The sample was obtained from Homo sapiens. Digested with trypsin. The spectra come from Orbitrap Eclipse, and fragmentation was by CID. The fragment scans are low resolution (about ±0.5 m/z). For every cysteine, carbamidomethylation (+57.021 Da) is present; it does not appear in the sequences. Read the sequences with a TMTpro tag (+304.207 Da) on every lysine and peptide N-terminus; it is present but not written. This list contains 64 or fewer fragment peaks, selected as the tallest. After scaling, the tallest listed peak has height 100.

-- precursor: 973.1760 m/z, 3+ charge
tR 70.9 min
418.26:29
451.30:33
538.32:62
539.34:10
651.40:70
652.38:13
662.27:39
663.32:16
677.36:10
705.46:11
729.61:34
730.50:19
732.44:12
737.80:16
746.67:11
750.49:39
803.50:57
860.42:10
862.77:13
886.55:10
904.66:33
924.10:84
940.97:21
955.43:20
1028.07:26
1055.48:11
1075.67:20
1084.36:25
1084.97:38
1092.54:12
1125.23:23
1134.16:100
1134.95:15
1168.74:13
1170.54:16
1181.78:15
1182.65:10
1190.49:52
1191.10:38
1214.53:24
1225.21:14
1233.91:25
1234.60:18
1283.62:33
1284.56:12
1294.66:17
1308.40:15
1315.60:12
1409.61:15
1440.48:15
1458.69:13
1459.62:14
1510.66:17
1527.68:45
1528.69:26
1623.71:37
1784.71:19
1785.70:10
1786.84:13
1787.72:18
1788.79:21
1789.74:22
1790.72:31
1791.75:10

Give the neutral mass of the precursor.
The expression (m/z − 1.00728) × 3 evaluates to 2916.506 Da.

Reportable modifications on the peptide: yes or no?
No, nothing to report.

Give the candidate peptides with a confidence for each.
ADCPTMEAQTTLTTNDIVISK
Posterior probability: 0.99

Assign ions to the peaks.
451.30,y1+
538.32,y2+
539.34,y2+ isotope
651.40,y3+
652.38,y3+ isotope
705.46,b10++
732.44,y4-H2O+
750.49,y4+
803.50,b12-H2O++
860.42,y13-H2O++
862.77,b13++
904.66,b14-H2O++ or y14++
1028.07,b16++
1075.67,b17-H2O++ or y7-NH3+
1084.97,b17++
1092.54,y7+
1125.23,b18-H2O++ or y18-H2O++
1134.16,b18++ or y18++
1181.78,b19-H2O++
1190.49,b19++
1214.53,y19++
1225.21,b20-H2O++
1234.60,b20++
1294.66,y9+
1409.61,b10+
1510.66,b11+
1623.71,b12+

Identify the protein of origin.
Protein Red (IK, Q13123), residues 261 to 281.

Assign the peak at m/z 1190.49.
m/z 1190.49 is assigned as b19++, that is, the first 19 residues (ADCPTMEAQTTLTTNDIVI), charge 2+.

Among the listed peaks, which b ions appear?
b10, b11, b12, b13, b16, b17, b19 and b20.

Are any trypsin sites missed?
No missed sites.